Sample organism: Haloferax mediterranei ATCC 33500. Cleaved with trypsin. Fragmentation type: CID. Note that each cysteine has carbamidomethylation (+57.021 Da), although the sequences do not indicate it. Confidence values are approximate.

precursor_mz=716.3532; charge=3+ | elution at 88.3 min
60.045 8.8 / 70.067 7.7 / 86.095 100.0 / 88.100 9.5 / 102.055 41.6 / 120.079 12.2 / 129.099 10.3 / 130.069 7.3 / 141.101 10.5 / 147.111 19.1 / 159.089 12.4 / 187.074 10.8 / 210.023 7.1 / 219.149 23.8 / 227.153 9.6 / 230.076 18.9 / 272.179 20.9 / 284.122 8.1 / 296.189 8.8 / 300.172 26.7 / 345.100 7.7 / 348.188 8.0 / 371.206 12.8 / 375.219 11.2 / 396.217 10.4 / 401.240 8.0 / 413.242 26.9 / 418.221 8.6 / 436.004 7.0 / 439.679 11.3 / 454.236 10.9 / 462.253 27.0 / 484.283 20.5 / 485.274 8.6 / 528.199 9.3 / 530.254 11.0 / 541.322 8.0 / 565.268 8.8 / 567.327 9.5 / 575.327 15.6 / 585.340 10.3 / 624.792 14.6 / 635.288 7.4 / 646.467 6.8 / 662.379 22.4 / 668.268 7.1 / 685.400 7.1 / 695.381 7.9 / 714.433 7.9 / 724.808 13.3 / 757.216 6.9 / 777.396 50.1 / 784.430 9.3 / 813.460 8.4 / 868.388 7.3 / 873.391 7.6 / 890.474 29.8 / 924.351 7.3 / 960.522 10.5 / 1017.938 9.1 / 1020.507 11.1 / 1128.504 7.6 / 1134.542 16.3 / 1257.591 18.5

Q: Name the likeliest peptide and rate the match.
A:
  LWLATQADNDEIDSLSDLK - firm

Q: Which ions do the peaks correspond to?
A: {"Imm-L/I": 86.095, "Imm-E": 102.055, "y1": 147.111, "Imm-W": 159.089, "internal-DN": 230.076, "a2": 272.179, "b2": 300.172, "internal-DND": 345.100, "internal-WLA": 371.206, "y3": 375.219, "y4": 462.253, "b4": 484.283, "b5-H2O": 567.327, "y5": 575.327, "b5": 585.340, "y11(2+)": 624.792, "y6": 662.379, "b6-H2O": 695.381, "y7": 777.396, "b7": 784.430, "y8": 890.474, "b10": 1128.504, "y10": 1134.542, "b11": 1257.591}